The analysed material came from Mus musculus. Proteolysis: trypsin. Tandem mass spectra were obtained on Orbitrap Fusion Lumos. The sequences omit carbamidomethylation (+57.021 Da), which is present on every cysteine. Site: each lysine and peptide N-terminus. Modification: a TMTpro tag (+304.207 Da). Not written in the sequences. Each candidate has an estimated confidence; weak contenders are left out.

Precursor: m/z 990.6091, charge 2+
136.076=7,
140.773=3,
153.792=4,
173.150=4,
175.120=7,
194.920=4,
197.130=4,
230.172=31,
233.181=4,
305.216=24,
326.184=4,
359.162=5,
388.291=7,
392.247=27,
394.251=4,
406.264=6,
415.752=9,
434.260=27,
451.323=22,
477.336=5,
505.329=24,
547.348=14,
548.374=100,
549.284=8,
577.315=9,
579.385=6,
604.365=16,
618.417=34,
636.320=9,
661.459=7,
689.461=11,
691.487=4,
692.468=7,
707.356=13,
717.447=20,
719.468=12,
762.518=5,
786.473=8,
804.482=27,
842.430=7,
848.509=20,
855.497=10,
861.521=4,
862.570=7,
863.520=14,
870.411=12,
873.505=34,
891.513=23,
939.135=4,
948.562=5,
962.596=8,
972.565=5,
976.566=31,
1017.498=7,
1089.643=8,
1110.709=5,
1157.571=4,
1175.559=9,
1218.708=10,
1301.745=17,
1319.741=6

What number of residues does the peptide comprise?
12 residues long.

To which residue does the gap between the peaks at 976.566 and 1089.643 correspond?
With a residue mass of 113.084, leucine or isoleucine (L/I) matches the gap of 113.077.

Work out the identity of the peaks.
451.323: y1 +K
548.374: y2 +P
661.459: y3 +I
762.518: y4 +T
392.247: b1 +S
505.329: b2 +I
618.417: b3 +L
719.468: b4 +T
848.509: b5 +E
976.566: b6 +Q
1089.643: b7 +L
1218.708: b8 +E
1319.741: b9 +T
786.473: y11-NH3 2+
1301.745: b9-H2O
477.336: a2
305.216: intact tag

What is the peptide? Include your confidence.
SILTEQLETIPK
Conf.: 90%

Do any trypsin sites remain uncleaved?
There are none.

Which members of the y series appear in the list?
y1, y2, y3 and y4.

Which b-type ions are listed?
b1, b2, b3, b4, b5, b6, b7, b8 and b9.